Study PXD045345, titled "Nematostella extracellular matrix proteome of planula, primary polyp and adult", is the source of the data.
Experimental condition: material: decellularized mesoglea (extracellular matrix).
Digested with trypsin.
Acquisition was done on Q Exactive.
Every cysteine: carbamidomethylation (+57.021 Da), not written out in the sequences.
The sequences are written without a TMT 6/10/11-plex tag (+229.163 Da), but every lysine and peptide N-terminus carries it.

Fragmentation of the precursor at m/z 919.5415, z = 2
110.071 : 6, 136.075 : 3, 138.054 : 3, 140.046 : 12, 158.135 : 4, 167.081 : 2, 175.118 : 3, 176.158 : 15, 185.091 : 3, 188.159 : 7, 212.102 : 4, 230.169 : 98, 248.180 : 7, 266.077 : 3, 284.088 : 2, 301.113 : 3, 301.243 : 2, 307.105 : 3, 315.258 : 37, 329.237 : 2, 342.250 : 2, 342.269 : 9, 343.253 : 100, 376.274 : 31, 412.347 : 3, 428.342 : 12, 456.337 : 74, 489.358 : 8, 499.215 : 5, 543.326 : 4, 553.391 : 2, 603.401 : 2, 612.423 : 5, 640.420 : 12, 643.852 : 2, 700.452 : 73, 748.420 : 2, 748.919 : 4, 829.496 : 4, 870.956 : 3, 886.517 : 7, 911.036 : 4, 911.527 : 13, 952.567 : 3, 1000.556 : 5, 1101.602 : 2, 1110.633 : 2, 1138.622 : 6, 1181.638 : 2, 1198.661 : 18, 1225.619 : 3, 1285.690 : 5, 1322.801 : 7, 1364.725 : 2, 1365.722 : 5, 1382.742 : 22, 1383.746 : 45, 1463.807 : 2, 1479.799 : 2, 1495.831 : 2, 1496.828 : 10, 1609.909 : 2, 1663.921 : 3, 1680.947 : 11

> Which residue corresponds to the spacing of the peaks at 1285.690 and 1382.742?
Measured gap 97.052 versus residue mass 97.053: a match to proline (P).

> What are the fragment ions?
376.274 (y1 +K) | 489.358 (y2 +L) | 603.401 (y3 +N) | 700.452 (y4 +P) | 829.496 (y5 +E) | 886.517 (y6 +G) | 1000.556 (y7 +N) | 1101.602 (y8 +T) | 1198.661 (y9 +P) | 1285.690 (y10 +S) | 1382.742 (y11 +P) | 1495.831 (y12 +L) | 748.420 (y12²⁺) | 343.253 (b1 +I) | 456.337 (b2 +L) | 553.391 (b3 +P) | 640.420 (b4 +S) | 952.567 (b7 +PTN) | 1138.622 (b9 +GE) | 1181.638 (y9-NH3) | 1364.725 (y11-H2O) | 1365.722 (y11-NH3) | 315.258 (a1) | 428.342 (a2) | 612.423 (a4) | 1110.633 (a9) | 167.081 (internal-PS-H2O) | 185.091 (internal-PS) | 212.102 (internal-PN) | 301.113 (internal-NGE) | 499.215 (internal-PTNGE) | 230.169 (intact tag)

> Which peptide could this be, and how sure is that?
#1 ILPSPTNGEPNLK	very strong, 99%

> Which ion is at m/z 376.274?
m/z: 376.274 | Ion: y1 | Description: the last residue (K), charge 1+